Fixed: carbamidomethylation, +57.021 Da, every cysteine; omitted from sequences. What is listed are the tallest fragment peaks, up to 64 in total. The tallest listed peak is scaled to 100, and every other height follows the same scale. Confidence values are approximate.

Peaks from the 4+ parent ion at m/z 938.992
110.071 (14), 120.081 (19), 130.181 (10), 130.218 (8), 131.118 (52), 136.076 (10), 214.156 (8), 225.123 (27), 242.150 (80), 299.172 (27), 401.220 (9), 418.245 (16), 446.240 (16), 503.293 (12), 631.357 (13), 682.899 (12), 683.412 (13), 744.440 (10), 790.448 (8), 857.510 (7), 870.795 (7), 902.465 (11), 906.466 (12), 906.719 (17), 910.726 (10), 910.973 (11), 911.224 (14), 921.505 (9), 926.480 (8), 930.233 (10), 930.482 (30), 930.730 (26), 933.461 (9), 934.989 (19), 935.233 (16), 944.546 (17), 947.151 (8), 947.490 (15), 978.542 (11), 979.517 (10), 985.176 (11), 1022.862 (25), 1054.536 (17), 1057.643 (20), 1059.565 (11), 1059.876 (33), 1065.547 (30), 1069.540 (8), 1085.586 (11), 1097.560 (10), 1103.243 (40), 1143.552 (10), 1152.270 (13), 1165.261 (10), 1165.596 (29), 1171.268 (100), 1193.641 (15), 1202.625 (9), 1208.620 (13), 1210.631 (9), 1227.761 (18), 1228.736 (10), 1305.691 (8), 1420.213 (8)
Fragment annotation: 503.293 y5 | 631.357 y6 | 744.440 y7 | 857.510 y8 | 944.546 y9 | 1057.643 y10 | 1227.761 y12 | 682.899 y13^2 | 790.448 y16^2 | 921.505 y18^2 | 978.542 y19^2 | 1085.586 y21^2 | 1193.641 y23^2 | 1305.691 y25^2 | 870.795 y25^3 | 1420.213 y27^2 | 947.151 y27^3 | 1022.862 y29^3 | 1065.547 y30^3 | 1152.270 y32^3 | 1171.268 y33^3 | 910.726 y34^4 | 242.150 b2 | 299.172 b3 | 446.240 b4 | 1103.243 b31^3 | 225.123 b2-NH3 | 214.156 a2 | 418.245 a4 | 110.071 immonium H | 120.081 immonium F | 136.076 immonium Y | 910.973 y34^4 iso1 | 911.224 y34^4 iso2 | 947.490 y27^3 iso1
ID: LQGFLQNLNDSHSETLNYVSGAHGILSLIQGAISR, probability 99%
Modifications: none
Formula: C164H262N48O53
Calculated mass: 3751.9282 Da
Intensity explained: 61%
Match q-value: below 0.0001
Order not fixed by the main ion series: N7-L8, N9-D10, S11-H12, S13-E14, T15-L16, Y18-V19, S20-A22, G24-I25, A32-R35

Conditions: The sample was obtained from Scophthalmus maximus. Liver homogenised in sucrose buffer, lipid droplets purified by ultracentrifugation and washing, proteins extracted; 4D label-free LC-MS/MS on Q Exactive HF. Conditions of this sample: material: liver lipid droplets; time: 48 hours post-injection; treatment: PBS injection (control). Protease used: trypsin. Fragmentation: HCD; instrument: Q Exactive HF.